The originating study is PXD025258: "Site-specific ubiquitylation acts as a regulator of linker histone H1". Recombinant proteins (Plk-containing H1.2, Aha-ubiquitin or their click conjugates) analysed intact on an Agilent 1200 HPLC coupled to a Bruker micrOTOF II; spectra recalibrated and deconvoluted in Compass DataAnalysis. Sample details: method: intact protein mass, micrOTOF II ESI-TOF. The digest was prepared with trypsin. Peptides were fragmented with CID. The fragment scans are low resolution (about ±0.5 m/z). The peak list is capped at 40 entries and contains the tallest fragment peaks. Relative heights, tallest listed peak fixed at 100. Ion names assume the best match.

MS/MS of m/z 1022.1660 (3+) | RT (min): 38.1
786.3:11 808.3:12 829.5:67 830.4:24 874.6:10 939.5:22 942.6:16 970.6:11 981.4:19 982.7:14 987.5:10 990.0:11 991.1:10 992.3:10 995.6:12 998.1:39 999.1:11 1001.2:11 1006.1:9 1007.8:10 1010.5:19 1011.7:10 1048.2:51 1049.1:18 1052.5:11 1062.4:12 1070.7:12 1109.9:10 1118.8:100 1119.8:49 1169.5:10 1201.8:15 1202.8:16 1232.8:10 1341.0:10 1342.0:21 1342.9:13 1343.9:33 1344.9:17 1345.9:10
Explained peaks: y8 at 829.5, y8 isotope at 830.4, y9 at 942.6, y18²⁺ at 982.7, b18²⁺ at 998.1, y10 at 1070.7, b20²⁺ at 1118.8, y11 at 1169.5, b22²⁺ at 1202.8, y24²⁺ at 1341.0
Sequence: LPSSFLPDEDQGVFMTMVQLPAGATQER, 0.60